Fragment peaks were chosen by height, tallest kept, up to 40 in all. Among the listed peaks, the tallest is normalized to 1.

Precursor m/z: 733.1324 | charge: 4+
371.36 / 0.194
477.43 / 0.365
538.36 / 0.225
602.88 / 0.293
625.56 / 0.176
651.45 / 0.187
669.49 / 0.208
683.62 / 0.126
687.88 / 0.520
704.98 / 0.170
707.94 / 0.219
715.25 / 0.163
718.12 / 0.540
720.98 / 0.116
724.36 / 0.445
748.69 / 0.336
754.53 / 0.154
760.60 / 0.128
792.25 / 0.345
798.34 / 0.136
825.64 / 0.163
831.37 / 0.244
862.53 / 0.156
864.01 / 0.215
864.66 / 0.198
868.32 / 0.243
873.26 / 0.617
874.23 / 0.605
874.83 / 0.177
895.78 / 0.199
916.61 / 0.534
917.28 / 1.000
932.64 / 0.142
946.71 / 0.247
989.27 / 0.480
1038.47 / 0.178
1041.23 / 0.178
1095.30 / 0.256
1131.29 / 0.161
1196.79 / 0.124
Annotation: 538.36 [y4], 651.45 [y5], 1038.47 [y9], 873.26 [b16^2], 946.71 [b17^2], 760.60 [b21^3], 1196.79 [b22^2], 798.34 [b22^3], 831.37 [b23^3], 917.28 [b25^3], 864.01 [b16-H2O^2], 1131.29 [b21-H2O^2], 707.94 [y12^2 or b19^3]
Suggested sequence: LSLPEVRQAIHVGN[+0.9840]QTFNDGTIVEKY (prob. 70%) / LSLPEVRQ[+0.9840]AIHVGNQTFNDGTIVEKY (prob. 10%) / LSLPEVRQAIHVGNQ[+0.9840]TFNDGTIVEKY (prob. 5%) / another sequence or form (prob. 15%)
Positional isomers that this scan does not fully resolve.
Protein match: Probable serine carboxypeptidase CPVL (CPVL, Q9H3G5); Location: 333-358; Taxon: Homo sapiens; Measured neutral mass: 2928.500 Da

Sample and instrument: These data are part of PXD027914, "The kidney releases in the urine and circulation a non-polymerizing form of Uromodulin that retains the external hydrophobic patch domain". Material from Homo sapiens was analysed. Sample details: method: Orbitrap Fusion Lumos, chymotrypsin digest, CID. Enzymatic digestion was performed using chymotrypsin. The method of fragmentation was CID. Fragment tolerance: 0.5 m/z.